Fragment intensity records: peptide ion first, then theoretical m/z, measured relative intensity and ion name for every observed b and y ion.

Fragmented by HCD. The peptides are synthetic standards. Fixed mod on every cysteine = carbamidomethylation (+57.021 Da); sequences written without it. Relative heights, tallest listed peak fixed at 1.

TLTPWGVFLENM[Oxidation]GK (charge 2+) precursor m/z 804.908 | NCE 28
147.1128;0.01 [y1], 204.1343;0.02 [y2], 215.1390;0.26 [b2], 316.1867;0.14 [b3], 351.1697;0.02 [y3], 413.2395;0.01 [b4], 465.2126;0.06 [y4], 594.2552;0.07 [y5]
598.7921;0.06 [y10^2], 647.3184;1.00 [y11^2], 656.3402;0.01 [b6], 697.8423;0.40 [y12^2], 707.3392;0.08 [y6], 755.4086;0.02 [b7], 854.4077;0.23 [y7], 953.4761;0.06 [y8]
1010.4976;0.22 [y9], 1015.5612;0.01 [b9], 1196.5769;0.07 [y10], 1293.6296;0.30 [y11], 1394.6772;0.04 [y12]

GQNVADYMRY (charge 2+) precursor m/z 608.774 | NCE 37
182.0812;0.29 [y1], 186.0873;0.77 [b2], 300.1302;0.29 [b3], 338.1823;0.11 [y2], 469.2228;0.32 [y3], 632.2861;0.78 [y4], 747.3130;0.36 [y5], 748.3260;0.11 [b7]
818.3502;1.00 [y6], 917.4186;0.24 [y7], 1031.4615;0.62 [y8]

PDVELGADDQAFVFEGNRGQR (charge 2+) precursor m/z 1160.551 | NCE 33
175.1190;0.16 [y1], 213.0870;0.14 [b2], 312.1554;0.09 [b3], 441.1980;0.20 [b4], 554.2820;0.09 [b5], 687.3645;0.11 [y6], 704.8577;0.79 [y12^2], 762.3711;0.81 [y13^2]
797.3676;0.06 [b8], 819.8846;0.06 [y14^2], 855.4031;0.05 [y15^2], 912.3945;0.10 [b9], 940.4559;0.34 [y17^2], 1054.5115;1.00 [y19^2], 1062.5439;0.06 [y9], 1408.7080;0.15 [y12]